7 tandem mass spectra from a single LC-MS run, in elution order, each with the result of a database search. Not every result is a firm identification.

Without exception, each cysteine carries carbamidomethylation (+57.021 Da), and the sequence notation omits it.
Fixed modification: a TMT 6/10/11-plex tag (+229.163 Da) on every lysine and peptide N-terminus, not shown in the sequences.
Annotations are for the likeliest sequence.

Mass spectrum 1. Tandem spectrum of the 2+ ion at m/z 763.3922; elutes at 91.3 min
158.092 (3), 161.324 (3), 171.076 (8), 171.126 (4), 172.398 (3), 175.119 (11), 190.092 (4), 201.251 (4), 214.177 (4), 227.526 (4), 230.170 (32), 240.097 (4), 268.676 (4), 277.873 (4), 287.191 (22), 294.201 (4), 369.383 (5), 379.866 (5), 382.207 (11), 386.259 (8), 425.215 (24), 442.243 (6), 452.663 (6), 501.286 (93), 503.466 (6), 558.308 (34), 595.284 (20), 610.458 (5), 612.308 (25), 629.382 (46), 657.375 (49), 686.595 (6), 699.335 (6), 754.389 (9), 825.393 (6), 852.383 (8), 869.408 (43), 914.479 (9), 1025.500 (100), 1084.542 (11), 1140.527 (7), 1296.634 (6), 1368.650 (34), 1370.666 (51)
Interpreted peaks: {"175.119": "y1", "442.243": "y4", "612.308": "y6", "699.335": "y7", "869.408": "y9", "1025.500": "y11", "1140.527": "y12", "287.191": "b1", "386.259": "b2", "501.286": "b3", "558.308": "b4", "657.375": "b5", "914.479": "b8", "1084.542": "b10", "158.092": "y1-NH3", "425.215": "y4-NH3", "595.284": "y6-NH3", "852.383": "y9-NH3", "629.382": "a5", "754.389": "precursor-H2O++", "171.076": "internal-P[+15.9949]G", "230.170": "tag ion"}
Rank 1: GVDGVP[+15.9949]GSP[+15.9949]GPP[+15.9949]GR - 70%

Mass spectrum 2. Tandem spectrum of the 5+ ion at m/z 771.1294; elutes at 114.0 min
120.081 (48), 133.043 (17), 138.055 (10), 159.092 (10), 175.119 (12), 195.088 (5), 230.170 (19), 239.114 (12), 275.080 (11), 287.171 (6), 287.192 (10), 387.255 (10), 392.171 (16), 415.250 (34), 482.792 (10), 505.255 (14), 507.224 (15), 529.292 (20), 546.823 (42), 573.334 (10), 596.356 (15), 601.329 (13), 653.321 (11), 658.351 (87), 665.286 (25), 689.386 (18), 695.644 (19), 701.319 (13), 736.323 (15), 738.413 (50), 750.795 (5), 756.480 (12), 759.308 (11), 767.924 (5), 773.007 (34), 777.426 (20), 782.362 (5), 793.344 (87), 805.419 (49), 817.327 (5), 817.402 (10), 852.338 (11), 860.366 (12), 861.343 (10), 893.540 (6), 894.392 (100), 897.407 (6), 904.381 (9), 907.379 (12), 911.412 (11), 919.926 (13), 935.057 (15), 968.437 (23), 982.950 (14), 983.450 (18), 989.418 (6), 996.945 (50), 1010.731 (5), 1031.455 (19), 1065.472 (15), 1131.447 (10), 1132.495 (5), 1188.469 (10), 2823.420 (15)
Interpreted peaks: {"175.119": "y1", "392.171": "y3", "505.255": "y4", "665.286": "y5", "736.323": "y6", "793.344": "y7", "894.392": "y8", "1031.455": "y9", "1132.495": "y10", "861.343": "y15++", "287.192": "b1", "415.250": "b2", "601.329": "b3", "658.351": "b4", "805.419": "b5", "653.321": "b9++", "911.412": "b13++", "968.437": "b14++", "996.945": "b15++", "1065.472": "b16++", "507.224": "y9-H2O++", "759.308": "y13-H2O++", "852.338": "y15-H2O++", "387.255": "a2", "573.334": "a3", "777.426": "a5", "195.088": "internal-GH", "239.114": "internal-TH", "275.080": "internal-CN", "120.081": "F immonium", "133.043": "C(cam) immonium", "159.092": "W immonium", "230.170": "tag ion"}
Rank 1: GQWGFPSCRPCVCNGHADECNTHTGACLGCR selected as M+1 - 99%
Formula: C152[13C]4H237N52[15N]O50S6
Cleavages seen: 19 of 30

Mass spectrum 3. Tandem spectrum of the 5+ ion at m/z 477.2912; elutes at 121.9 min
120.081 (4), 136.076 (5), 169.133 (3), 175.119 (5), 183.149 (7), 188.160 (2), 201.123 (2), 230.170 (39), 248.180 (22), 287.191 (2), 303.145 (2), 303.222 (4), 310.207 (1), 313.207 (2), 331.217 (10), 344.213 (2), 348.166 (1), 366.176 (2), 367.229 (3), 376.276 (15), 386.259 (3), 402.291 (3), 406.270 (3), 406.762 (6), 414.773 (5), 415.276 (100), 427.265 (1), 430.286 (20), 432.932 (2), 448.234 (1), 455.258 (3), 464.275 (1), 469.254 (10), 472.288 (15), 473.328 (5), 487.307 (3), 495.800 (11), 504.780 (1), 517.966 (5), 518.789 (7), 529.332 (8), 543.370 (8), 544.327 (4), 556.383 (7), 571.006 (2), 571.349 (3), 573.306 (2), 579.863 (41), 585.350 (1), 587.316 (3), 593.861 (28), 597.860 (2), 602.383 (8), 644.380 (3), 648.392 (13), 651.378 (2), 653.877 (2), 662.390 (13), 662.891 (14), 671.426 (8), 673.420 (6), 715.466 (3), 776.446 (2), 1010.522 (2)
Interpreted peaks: {"376.276": "y1", "310.207": "y3++", "415.276": "y5++", "529.332": "y7++", "597.860": "y8++", "331.217": "b1", "430.286": "b2", "543.370": "b3", "671.426": "b4", "495.800": "b6++", "544.327": "b7++", "593.861": "b8++", "662.390": "b9++", "776.446": "b11++", "517.966": "b11+++", "602.383": "y3-NH3", "715.466": "y4-NH3", "406.270": "y5-H2O++", "406.762": "y5-NH3++", "585.350": "b8-NH3++", "653.877": "b9-NH3++", "303.222": "a1", "402.291": "a2", "201.123": "internal-IS", "366.176": "internal-HID", "136.076": "Y immonium", "230.170": "tag ion", "662.891": "b9++ isotope"}
Rank 1: TVLQYRPVHIDPISRK selected as M+2 - 99%
Formula: C103[13C]8H184N28[15N]2O27
Cleavages seen: 11 of 15

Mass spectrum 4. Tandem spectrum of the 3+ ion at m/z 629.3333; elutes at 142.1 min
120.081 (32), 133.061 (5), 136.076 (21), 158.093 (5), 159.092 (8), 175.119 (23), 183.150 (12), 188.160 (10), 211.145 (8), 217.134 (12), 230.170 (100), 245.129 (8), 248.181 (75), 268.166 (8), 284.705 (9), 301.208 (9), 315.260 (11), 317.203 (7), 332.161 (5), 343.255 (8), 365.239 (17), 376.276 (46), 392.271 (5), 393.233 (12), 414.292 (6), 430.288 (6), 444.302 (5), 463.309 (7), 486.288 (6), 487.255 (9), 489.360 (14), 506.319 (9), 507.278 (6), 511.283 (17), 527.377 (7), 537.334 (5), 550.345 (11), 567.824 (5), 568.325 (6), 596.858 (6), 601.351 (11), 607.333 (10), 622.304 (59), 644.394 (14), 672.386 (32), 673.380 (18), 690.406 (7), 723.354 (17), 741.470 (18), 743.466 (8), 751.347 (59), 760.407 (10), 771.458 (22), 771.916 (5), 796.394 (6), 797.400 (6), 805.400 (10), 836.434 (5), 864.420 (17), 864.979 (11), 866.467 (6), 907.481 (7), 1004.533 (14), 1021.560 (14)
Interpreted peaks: {"175.119": "y1", "430.288": "y3", "690.406": "y5", "1021.560": "y8", "511.283": "y8++", "567.824": "y9++", "393.233": "b1", "507.278": "b3", "622.304": "b4", "751.347": "b5", "158.093": "y1-NH3", "673.380": "y5-NH3", "760.407": "y6-NH3", "907.481": "y7-NH3", "1004.533": "y8-NH3", "797.400": "b12-H2O++", "365.239": "a1", "723.354": "a5", "332.161": "internal-PFS", "487.255": "internal-EIPF", "120.081": "F immonium", "136.076": "Y immonium", "230.170": "tag ion", "568.325": "y9++ isotope"}
Rank 1: YGGDEIPFSPYRVR selected as M+1 - 99%
Formula: C84[13C]4H130N21[15N]O24
Cleavages seen: 8 of 13

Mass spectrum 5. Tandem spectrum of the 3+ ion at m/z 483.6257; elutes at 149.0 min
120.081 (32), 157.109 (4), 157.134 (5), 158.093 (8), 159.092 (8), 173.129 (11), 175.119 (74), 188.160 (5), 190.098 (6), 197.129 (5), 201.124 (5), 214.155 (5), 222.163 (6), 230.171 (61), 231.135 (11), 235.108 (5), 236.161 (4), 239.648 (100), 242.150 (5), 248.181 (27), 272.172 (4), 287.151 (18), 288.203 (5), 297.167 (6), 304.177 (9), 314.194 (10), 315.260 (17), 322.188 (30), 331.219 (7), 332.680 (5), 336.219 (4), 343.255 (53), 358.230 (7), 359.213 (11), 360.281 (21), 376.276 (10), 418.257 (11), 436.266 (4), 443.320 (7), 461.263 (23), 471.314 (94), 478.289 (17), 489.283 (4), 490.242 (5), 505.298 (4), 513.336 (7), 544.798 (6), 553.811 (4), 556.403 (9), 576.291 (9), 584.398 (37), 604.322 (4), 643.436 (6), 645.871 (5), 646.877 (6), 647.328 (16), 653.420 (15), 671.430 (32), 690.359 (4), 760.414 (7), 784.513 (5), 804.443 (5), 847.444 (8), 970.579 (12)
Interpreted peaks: {"175.119": "y1", "331.219": "y2", "478.289": "y3", "239.648": "y3++", "332.680": "y5++", "489.283": "y8++", "343.255": "b1", "471.314": "b2", "584.398": "b3", "671.430": "b4", "784.513": "b5", "970.579": "b7", "157.109": "y1-H2O", "158.093": "y1-NH3", "314.194": "y2-NH3", "461.263": "y3-NH3", "231.135": "y3-NH3++", "576.291": "y4-NH3", "647.328": "y5-NH3", "760.414": "y6-NH3", "847.444": "y7-NH3", "544.798": "y9-NH3++", "653.420": "b4-H2O", "315.260": "a1", "443.320": "a2", "556.403": "a3", "643.436": "a4", "173.129": "internal-LS-CO", "201.124": "internal-LS", "214.155": "internal-QL-CO", "242.150": "internal-QL", "304.177": "internal-FR", "490.242": "internal-ADFR", "120.081": "F immonium", "230.171": "tag ion"}
Rank 1: LQLSLADFRR selected as M+1 - 99%
Formula: C62[13C]4H111N18[15N]O17
Cleavages seen: 8 of 9

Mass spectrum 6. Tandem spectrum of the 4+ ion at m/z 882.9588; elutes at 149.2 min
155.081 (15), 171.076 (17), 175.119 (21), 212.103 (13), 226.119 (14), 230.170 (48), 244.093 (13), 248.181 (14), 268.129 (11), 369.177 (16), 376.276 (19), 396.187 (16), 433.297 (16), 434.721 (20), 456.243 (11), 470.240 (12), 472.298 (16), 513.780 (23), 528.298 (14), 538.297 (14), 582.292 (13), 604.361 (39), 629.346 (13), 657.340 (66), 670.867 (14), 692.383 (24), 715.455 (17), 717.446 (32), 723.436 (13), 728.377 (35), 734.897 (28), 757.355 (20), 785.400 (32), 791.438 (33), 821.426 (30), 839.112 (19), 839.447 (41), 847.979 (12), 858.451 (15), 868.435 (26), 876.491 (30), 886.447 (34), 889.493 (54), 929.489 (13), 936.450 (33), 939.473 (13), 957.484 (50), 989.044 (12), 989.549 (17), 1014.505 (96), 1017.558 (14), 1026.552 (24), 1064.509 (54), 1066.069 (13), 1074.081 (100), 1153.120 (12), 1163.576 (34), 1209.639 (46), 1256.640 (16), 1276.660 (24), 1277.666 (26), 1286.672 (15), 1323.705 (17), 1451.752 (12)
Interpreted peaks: {"175.119": "y1", "670.867": "y13++", "734.897": "y15++", "791.438": "y16++", "847.979": "y17++", "876.491": "y18++", "989.044": "y20++", "1017.558": "y21++", "1074.081": "y22++", "1153.120": "y24++", "1209.639": "y25++", "839.112": "y26+++", "1286.672": "y27++", "528.298": "b4", "657.340": "b5", "728.377": "b6", "785.400": "b7", "886.447": "b8", "957.484": "b9", "1014.505": "b10", "757.355": "y7-NH3", "1323.705": "y13-NH3", "1451.752": "y15-NH3", "1277.666": "y27-H2O++", "868.435": "b8-H2O", "939.473": "b9-H2O", "629.346": "a5", "858.451": "a8", "929.489": "a9", "155.081": "internal-GP", "171.076": "internal-P[+15.9949]G", "226.119": "internal-PQ", "268.129": "internal-GPP[+15.9949]", "369.177": "internal-PP[+15.9949]GT", "396.187": "internal-P[+15.9949]GPQ", "230.170": "tag ion", "839.447": "y26+++ isotope", "989.549": "y20++ isotope"}
Rank 1: GPSGEAGTAGPP[+15.9949]GTP[+15.9949]GPQGLLGAP[+15.9949]GILGLP[+15.9949]GSRGER - 70%

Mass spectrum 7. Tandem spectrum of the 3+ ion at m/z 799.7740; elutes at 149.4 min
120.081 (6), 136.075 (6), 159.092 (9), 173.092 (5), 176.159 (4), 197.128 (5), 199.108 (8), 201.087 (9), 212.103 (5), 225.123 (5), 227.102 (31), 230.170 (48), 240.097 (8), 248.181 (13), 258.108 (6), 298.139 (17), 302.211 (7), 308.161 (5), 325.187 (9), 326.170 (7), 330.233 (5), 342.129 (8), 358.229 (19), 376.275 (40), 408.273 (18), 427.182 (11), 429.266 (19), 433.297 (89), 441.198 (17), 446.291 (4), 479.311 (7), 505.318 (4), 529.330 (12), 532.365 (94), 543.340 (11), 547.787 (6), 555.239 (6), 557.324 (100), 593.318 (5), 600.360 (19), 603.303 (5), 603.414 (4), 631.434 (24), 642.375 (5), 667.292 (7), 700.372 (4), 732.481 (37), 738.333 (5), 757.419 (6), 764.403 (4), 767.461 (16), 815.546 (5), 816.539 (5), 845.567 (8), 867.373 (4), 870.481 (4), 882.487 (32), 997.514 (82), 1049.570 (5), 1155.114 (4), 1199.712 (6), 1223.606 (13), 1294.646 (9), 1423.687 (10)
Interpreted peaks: {"376.275": "y1", "433.297": "y2", "532.365": "y3", "631.434": "y4", "732.481": "y5", "845.567": "y6", "358.229": "b1", "429.266": "b2", "557.324": "b3", "767.461": "b5", "882.487": "b6", "997.514": "b7", "1223.606": "b9", "1294.646": "b10", "1423.687": "b11", "330.233": "a1", "529.330": "a3", "173.092": "internal-EA-CO", "199.108": "internal-PE-CO", "201.087": "internal-EA", "227.102": "internal-PE", "240.097": "internal-EQ-H2O", "258.108": "internal-EQ", "298.139": "internal-PEA", "326.170": "internal-PLD", "342.129": "internal-DPE", "427.182": "internal-PEAE", "441.198": "internal-PLDD", "555.239": "internal-PEAEQ", "667.292": "internal-PLDDPE", "230.170": "tag ion"}
Rank 1: QAQPLDDPEAEQLTVVGK selected as M+1 - 99%
Formula: C99[13C]8H176N24[15N]2O35
Cleavages seen: 15 of 17

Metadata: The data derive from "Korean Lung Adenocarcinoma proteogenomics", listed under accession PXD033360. Organism(s): Homo sapiens. Sample details: material: lung tissue; clinical group: never-smoker lung adenocarcinoma without EGFR or ALK alteration; extract: tryptic peptides, high-pH reversed-phase fraction, global proteome; fraction: 21. The sample was digested using trypsin. The mass spectrometer used was Q Exactive, with HCD as the fragmentation method.